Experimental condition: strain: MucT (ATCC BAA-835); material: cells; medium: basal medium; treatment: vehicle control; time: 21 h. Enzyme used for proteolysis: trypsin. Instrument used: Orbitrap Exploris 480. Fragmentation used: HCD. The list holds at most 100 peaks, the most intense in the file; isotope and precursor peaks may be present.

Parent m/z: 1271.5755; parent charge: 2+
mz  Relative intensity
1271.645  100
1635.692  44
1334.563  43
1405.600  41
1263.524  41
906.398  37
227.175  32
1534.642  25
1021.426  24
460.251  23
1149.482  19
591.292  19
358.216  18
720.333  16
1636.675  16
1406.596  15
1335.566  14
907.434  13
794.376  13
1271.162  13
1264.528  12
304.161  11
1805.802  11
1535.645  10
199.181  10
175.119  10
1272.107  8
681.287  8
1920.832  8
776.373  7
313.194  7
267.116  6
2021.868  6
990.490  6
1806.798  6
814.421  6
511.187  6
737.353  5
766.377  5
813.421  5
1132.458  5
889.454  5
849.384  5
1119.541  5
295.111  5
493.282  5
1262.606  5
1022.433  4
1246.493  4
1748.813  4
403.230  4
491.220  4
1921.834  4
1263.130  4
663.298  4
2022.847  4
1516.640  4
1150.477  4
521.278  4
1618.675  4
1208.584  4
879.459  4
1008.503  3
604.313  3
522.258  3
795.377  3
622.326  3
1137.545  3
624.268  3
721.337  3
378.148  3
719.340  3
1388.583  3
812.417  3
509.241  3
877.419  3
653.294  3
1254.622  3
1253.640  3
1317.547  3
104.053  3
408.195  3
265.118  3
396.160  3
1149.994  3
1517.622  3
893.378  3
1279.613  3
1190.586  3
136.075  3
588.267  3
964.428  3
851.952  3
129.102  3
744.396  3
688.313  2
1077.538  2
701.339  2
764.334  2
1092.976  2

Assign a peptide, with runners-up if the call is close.
#1 ILMYTDGLTEAANQDGEEMGVER	99%

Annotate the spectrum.
* 104.053 = immonium M
* 136.075 = immonium Y
* 175.119 = y1+
* 199.181 = a2+
* 227.175 = b2+
* 265.118 = internal YT
* 267.116 = internal MY-CO
* 295.111 = internal MY
* 304.161 = y2+
* 358.216 = b3+
* 378.148 = internal MYT-H2O
* 396.160 = internal MYT
* 403.230 = y3+
* 408.195 = internal LMY
* 460.251 = y4+
* 493.282 = a4+
* 509.241 = internal LMYT
* 511.187 = internal MYTD
* 521.278 = b4+
* 591.292 = y5+
* 604.313 = b5-H2O+
* 622.326 = b5+
* 719.340 = b6-H2O+
* 720.333 = y6+
* 721.337 = y6+ M+1
* 737.353 = b6+
* 766.377 = a7+
* 794.376 = b7+
* 795.377 = b7+ M+1
* 849.384 = y7+
* 889.454 = b8-H2O+
* 906.398 = y8+
* 990.490 = b9-H2O+
* 1008.503 = b9+
* 1021.426 = y9+
* 1022.433 = y9+ M+1
* 1092.976 = y20++
* 1119.541 = b10-H2O+
* 1132.458 = y10-NH3+
* 1137.545 = b10+
* 1149.482 = y10+
* 1150.477 = y10+ M+1
* 1190.586 = b11-H2O+
* 1208.584 = b11+
* 1246.493 = y11-NH3+
* 1263.524 = y11+
* 1264.528 = y11+ M+1
* 1279.613 = b12+
* 1317.547 = y12-NH3+
* 1334.563 = y12+
* 1335.566 = y12+ M+1
* 1388.583 = y13-NH3+
* 1405.600 = y13+
* 1406.596 = y13+ M+1
* 1516.640 = y14-H2O+
* 1517.622 = y14-NH3+
* 1534.642 = y14+
* 1535.645 = y14+ M+1
* 1618.675 = y15-NH3+
* 1635.692 = y15+
* 1805.802 = y17+
* 1806.798 = y17+ M+1
* 1920.832 = y18+
* 1921.834 = y18+ M+1
* 2021.868 = y19+